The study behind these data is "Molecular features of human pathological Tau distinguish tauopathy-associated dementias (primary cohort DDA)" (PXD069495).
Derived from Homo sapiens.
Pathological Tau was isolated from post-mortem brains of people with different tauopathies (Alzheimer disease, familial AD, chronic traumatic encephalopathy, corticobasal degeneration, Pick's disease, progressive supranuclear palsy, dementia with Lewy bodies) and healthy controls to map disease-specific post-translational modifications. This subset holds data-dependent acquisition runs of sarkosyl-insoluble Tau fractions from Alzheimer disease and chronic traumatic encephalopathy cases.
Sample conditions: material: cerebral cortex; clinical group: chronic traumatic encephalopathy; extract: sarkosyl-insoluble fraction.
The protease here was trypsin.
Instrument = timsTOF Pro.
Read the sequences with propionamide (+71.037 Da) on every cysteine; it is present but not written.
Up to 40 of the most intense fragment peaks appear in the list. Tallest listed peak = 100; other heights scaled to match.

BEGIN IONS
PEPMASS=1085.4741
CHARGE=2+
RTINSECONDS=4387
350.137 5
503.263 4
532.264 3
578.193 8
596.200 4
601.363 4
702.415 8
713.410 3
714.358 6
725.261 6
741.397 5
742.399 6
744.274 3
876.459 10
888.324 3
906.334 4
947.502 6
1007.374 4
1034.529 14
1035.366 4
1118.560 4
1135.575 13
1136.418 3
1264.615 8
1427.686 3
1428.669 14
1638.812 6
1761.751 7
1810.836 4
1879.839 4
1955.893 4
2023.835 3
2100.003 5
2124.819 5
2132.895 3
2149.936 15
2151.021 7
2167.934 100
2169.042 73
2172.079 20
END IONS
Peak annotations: y5+ (601.363), y6+ +T (702.415), y7+ +C (876.459), y8+ +A (947.502), y9+ +S (1034.529), y10+ +T (1135.575), y11+ +E (1264.615), y12+ +Y (1427.686), b3+ +EYG (350.137), b5+ +MD (596.200), b7+ +FY (906.334), b8+ +E (1035.366), b9+ +T (1136.418), b17+ (2023.835), y10-NH3+ (1118.560), b5-H2O+ (578.193), b6-H2O+ (725.261), b7-H2O+ (888.324), a8+ (1007.374)
Possible peptides:
#1 EYGMDFYETSACTNLNIK 99%
Modified residues: only the fixed ones; Chemical formula: C94H140N22O33S2; Precursor error: -2.7 ppm; Neutral mass: 2168.934 Da; Order not shown by the fragments: E1-G3, M4-D5, N14-I17